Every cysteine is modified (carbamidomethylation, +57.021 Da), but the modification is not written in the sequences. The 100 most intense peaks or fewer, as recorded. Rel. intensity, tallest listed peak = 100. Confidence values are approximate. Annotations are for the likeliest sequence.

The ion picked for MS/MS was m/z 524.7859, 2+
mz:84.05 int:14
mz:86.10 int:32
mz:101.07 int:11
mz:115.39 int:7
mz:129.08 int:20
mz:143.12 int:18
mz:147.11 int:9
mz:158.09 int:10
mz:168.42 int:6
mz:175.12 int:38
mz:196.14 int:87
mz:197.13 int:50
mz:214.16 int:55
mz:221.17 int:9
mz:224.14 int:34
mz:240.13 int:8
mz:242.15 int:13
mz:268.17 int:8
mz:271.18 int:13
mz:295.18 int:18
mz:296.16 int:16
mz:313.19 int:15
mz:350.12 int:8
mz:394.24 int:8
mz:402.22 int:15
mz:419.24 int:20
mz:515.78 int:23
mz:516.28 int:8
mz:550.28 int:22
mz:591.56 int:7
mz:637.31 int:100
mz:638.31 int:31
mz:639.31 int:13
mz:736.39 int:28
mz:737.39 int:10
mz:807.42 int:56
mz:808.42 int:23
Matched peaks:
175.12  y1+ +R
419.24  y3+ +MI
550.28  y4+ +M
637.31  y5+ +S
736.39  y6+ +V
807.42  y7+ +A
242.15  b2+ +QL
313.19  b3+ +A
158.09  y1-NH3+
271.18  y2-NH3+
402.22  y3-NH3+
224.14  b2-H2O+
295.18  b3-H2O+
296.16  b3-NH3+
101.07  a1+
214.16  a2+
515.78  prec-H2O++
350.12  int SMM
84.05  Imm-Q-NH3
86.10  Imm-L/I
516.28  prec-H2O++ isotope
737.39  y6+ isotope
808.42  y7+ isotope
Best candidate: QLAVSMMIR
Match probability: 99%
Molecular formula: C44H81N13O12S2
Share of listed intensity explained: 67%
Cleavages seen: 6 of 8
Observed mass: 1047.557 Da
Order not fixed by the main ion series: Q1-L2, M7-I8

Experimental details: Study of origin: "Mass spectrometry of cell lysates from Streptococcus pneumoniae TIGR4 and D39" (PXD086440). The study covers Streptococcus pneumoniae TIGR4 and Streptococcus pneumoniae D39. The sample: strain: D39; genotype: wild type; material: cell lysate; extract: size-exclusion fractions 4-5, >10 kDa, SDS-PAGE band. Protein digestion was performed with trypsin. Acquisition was done on Q Exactive HF.